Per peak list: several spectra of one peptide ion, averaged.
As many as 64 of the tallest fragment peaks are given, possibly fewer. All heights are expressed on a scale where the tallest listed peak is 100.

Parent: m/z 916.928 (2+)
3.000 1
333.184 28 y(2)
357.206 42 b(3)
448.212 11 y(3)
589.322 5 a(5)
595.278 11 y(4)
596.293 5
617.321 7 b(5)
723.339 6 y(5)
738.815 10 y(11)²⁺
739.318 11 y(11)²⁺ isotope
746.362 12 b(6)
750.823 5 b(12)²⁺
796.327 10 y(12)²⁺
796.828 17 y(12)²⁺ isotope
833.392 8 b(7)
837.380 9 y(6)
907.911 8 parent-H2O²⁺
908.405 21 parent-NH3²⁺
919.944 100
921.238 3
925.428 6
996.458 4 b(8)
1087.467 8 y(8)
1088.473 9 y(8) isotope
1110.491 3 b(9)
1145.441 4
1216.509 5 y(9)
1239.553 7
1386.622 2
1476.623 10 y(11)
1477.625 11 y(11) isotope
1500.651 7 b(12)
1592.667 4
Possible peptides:
1) KIDPYESYNQFDWK | 0.99
PTMs: none | Elemental formula: C86H117N19O26 | Calculated monoisotopic mass: 1831.8417 Da | Cleavages seen: 10 of 13 | From protein: NAD(P)H-quinone oxidoreductase subunit H, chloroplastic (ndhH, P25709) | Residues: 235-248 | Taxon: Zea mays | Stretches of unproven order: K1-I2, P4-Y5, W13-K14

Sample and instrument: Sampled organism(s): Zea mays. Precursor fragmentation: CID.